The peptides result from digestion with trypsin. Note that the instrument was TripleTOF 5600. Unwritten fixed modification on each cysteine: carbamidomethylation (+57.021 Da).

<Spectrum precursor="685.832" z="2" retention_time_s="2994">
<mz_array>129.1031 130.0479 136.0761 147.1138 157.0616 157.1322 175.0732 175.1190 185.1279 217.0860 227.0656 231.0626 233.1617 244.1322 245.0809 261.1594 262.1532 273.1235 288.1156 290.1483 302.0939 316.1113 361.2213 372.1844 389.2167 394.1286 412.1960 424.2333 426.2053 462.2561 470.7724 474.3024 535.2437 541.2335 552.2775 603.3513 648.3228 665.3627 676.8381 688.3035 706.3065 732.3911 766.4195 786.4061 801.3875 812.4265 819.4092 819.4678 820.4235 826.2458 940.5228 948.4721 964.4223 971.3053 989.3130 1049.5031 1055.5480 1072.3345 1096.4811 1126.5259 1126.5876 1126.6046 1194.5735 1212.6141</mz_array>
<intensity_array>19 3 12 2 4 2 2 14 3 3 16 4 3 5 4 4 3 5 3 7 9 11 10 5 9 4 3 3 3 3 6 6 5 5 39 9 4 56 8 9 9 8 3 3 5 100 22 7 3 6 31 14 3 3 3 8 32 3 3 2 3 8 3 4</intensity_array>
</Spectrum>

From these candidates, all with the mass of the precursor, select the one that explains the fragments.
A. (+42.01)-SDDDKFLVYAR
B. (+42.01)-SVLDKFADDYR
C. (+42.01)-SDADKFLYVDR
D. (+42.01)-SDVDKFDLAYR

Answer C: (+42.01)-SDADKFLYVDR. Match counts for b and y ions: 4 for A, 3 for B, 14 for C and 4 for D.

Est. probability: 99%
Matched peaks: [(812.4265, "y6"), (665.3627, "y5"), (552.2775, "y4"), (1055.5480, "y8"), (940.5228, "y7"), (227.0656, "b2-H2O"), (175.1190, "y1"), (136.0761, "Y immonium"), (316.1113, "b3"), (706.3065, "b6"), (389.2167, "y3"), (688.3035, "b6-H2O"), (676.8381, "prec-H2O(2+)"), (290.1483, "y2"), (470.7724, "y7(2+)"), (801.3875, "b7-H2O"), (372.1844, "y3-NH3"), (273.1235, "y2-NH3"), (535.2437, "y4-NH3"), (541.2335, "b5-H2O"), (261.1594, "FL internal"), (245.0809, "b2"), (648.3228, "y5-NH3"), (462.2561, "y7-NH3(2+)"), (1126.5876, "y9"), (288.1156, "a3"), (130.0479, "b1"), (217.0860, "a2"), (964.4223, "b8-H2O")]